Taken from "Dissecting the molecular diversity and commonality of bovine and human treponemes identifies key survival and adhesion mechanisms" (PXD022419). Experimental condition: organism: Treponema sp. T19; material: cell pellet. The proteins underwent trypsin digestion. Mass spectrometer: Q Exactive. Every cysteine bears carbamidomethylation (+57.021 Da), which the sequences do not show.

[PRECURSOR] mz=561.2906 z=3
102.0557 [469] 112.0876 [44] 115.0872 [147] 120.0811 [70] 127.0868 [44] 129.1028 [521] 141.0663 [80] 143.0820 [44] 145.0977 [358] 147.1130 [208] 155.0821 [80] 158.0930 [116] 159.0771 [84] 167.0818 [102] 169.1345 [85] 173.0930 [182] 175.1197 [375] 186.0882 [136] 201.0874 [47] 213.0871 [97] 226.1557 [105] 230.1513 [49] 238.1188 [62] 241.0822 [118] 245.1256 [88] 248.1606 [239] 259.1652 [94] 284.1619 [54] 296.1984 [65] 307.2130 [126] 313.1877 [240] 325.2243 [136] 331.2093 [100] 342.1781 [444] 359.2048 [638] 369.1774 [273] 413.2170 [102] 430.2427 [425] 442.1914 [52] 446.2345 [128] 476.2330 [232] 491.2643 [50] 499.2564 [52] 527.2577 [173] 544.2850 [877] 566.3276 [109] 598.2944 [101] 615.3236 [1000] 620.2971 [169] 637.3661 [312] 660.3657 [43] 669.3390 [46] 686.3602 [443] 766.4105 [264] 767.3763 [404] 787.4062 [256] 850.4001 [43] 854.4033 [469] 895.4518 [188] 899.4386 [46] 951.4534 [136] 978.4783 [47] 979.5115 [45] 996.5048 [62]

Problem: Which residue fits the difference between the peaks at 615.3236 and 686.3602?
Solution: The gap comes to 71.0366. The residue that fits is alanine (A), residue mass 71.0371.

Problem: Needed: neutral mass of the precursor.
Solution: Subtract 1.00728 from the m/z and multiply the result by 3: 1680.850 Da.

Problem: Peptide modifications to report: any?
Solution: No modifications to list.

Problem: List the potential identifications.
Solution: KPVGPSAEETAANAPSR
Certainty: confident

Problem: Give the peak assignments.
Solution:
615.3236  y6
544.2850  y5
359.2048  y3
102.0557  imm E
342.1781  y3-NH3
686.3602  y7
430.2427  y4
175.1197  y1
145.0977  int(TA-CO)
637.3661  b7
766.4105  b8
787.4062  y8
895.4518  b9
173.0930  int(TA)
527.2577  y5-NH3
115.0872  int(AA-CO)
325.2243  b3
186.0882  int(AN)
307.2130  b3-H2O
158.0930  y1-NH3
566.3276  b6
226.1557  b2
413.2170  y4-NH3
598.2944  y6-NH3
245.1256  y2-NH3
159.0771  int(SA)
155.0821  int(GP)
141.0663  int(SA-H2O)
996.5048  b10
201.0874  int(AE)
669.3390  y7-NH3
112.0876  imm R-NH3
127.0868  int(GP-CO)
143.0820  int(AA)

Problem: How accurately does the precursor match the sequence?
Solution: Since the calculated m/z is 561.2883, the error works out to +4.1 ppm.

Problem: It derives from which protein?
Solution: Ribosomal RNA small subunit methyltransferase H (rsmH, A0AA87TFF3, Treponema medium), residues 284 to 300.

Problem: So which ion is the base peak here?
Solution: The peak at m/z 615.3236 is y6: the last 6 residues (ANAPSR), charge 1+.